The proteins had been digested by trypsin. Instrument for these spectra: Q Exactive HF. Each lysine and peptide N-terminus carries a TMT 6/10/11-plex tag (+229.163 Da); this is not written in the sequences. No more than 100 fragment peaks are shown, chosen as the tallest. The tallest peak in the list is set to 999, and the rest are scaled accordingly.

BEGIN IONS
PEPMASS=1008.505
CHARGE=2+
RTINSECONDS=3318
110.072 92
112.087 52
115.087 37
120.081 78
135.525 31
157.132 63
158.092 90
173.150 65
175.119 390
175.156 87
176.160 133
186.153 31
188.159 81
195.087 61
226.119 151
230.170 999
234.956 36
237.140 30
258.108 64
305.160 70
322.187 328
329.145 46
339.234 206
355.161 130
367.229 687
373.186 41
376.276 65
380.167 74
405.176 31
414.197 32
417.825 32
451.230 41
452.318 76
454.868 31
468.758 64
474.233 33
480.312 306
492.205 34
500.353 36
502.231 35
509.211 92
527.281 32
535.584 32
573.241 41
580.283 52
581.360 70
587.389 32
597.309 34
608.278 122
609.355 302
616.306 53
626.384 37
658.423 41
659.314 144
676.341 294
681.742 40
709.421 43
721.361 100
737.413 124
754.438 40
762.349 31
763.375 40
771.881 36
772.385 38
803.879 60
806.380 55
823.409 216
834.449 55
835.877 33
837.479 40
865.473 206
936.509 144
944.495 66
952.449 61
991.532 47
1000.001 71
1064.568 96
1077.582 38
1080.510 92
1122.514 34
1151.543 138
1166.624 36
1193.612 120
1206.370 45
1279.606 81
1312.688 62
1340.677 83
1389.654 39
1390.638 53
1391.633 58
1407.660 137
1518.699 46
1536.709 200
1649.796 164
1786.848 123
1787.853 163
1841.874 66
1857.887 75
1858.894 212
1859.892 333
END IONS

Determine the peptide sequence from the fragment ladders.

The precursor has m/z 1008.505 and charge 2+, which gives a neutral mass of 2014.995 Da.

y series, C-terminal end first, starting from the mass of water plus a proton (19.018):
y1 175.119: +156.101 = R
y2 322.187: +147.068 = F
y3 451.230: +129.043 = E
y5 676.341: +225.111 = a gap (could be P + Q, in either order)
y6 823.409: +147.068 = F
y7 952.449: +129.040 = E
y8 1080.510: +128.061 = Q
y9 1151.543: +71.033 = A
y10 1279.606: +128.063 = Q
y11 1407.660: +128.054 = Q
y12 1536.709: +129.049 = E
y13 1649.796: +113.087 = L/I
How far from the last y ion to MH+? 366.21 = H with the terminal +229.16

b fragments, read from the N-terminus, starting with one proton (1.007):
b1 367.229: +366.222 = H with the terminal +229.16
b2 480.312: +113.083 = L/I
b3 609.355: +129.043 = E
b4 737.413: +128.058 = Q
b5 865.473: +128.060 = Q
b6 936.509: +71.036 = A
b7 1064.568: +128.059 = Q
b8 1193.612: +129.044 = E
b9 1340.677: +147.065 = F

Putting the steps together: HLEQQAQEF<gap 225.111>EFR. This is not a full sequence. Each L may be isoleucine.

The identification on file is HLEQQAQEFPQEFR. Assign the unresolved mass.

The gap of 225.111 is PQ, calculated 225.111.
Its calculated mass is 2015.006 Da, and the precursor gives 2014.995.

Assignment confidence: 0.99
Peak annotations: 110.072: immonium H, 112.087: immonium R-17, 120.081: immonium F, 158.092: y1-17, 175.119: y1, 226.119: internal PQ, 230.170: tag ion, 258.108: internal EQ, 305.160: y2-17, 322.187: y2, 329.145: internal AQE, 339.234: a1, 355.161: internal PQE, 367.229: b1, 373.186: internal FPQ, 405.176: internal QEF, 451.230: y3, 452.318: a2, 480.312: b2, 502.231: internal QEFP, 581.360: a3, 597.309: b8(2+), 609.355: b3, 659.314: y5-17, 676.341: y5, 709.421: a4, 737.413: b4, 806.380: y6-17, 823.409: y6, 837.479: a5, 865.473: b5, 936.509: b6, 952.449: y7, 1000.001: precursor-17(2+), 1064.568: b7, 1080.510: y8, 1151.543: y9, 1193.612: b8, 1279.606: y10, 1312.688: a9, 1340.677: b9, 1389.654: y11-18, 1390.638: y11-17, 1391.633: y11-17 M+1, 1407.660: y11, 1518.699: y12-18, 1536.709: y12, 1649.796: y13